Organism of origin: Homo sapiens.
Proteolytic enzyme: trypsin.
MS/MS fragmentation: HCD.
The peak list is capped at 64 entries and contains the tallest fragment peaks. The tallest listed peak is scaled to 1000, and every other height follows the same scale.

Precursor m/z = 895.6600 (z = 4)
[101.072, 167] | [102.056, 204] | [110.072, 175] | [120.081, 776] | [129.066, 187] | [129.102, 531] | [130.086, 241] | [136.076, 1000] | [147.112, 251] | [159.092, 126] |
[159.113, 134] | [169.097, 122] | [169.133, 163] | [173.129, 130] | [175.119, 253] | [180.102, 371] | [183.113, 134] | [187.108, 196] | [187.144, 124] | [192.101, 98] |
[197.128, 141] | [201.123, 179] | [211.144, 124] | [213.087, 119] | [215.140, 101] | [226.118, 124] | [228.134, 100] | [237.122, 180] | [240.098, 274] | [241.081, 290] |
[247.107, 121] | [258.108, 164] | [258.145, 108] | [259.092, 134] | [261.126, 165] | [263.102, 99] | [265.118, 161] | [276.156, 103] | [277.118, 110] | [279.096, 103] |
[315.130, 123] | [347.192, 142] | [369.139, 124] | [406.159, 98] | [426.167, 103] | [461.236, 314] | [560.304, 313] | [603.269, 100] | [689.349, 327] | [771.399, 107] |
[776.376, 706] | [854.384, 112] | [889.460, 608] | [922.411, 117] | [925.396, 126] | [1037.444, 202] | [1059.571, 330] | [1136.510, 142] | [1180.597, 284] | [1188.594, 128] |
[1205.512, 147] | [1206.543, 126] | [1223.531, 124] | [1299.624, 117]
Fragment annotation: 101.072 Q immonium, 102.056 E immonium, 120.081 F immonium, 129.102 y1-H2O, 130.086 y1-NH3, 136.076 Y immonium, 147.112 y1, 159.113 VS-CO internal, 169.097 VS-H2O internal, 173.129 LS-CO internal, 183.113 LS-H2O internal, 187.108 VS internal, 201.123 LS internal, 237.122 a2, 240.098 EQ-H2O internal, 241.081 EE-H2O internal, 247.107 b2-H2O, 258.108 EQ internal, 258.145 y2-H2O, 259.092 EE internal, 263.102 DF internal, 265.118 b2, 276.156 y2, 277.118 FE internal, 279.096 YD internal, 315.130 QEG internal, 347.192 y3, 406.159 FEE internal, 426.167 YDF internal, 461.236 y4, 560.304 y5, 603.269 b11-H2O^2, 689.349 y6, 776.376 y7, 889.460 y8, 922.411 b8, 1037.444 b9, 1059.571 y10, 1136.510 b10, 1188.594 y11, 1223.531 b11, 1299.624 y12-NH3
Best hit: YTEEGKDVDVSVYDFEEEQQEGLLSEVNAEK via the M+1 peak (good)
Elemental formula: C154H232N36O62 | Calculated monoisotopic mass: 3577.6108 Da | Protein: Transcriptional repressor CTCF (CTCF, P49711) | Observed mass: 3578.611 Da (M+1 peak) | Residues the ladder does not order: Y1-T2, E3-V8, V12-Q20, G22-L23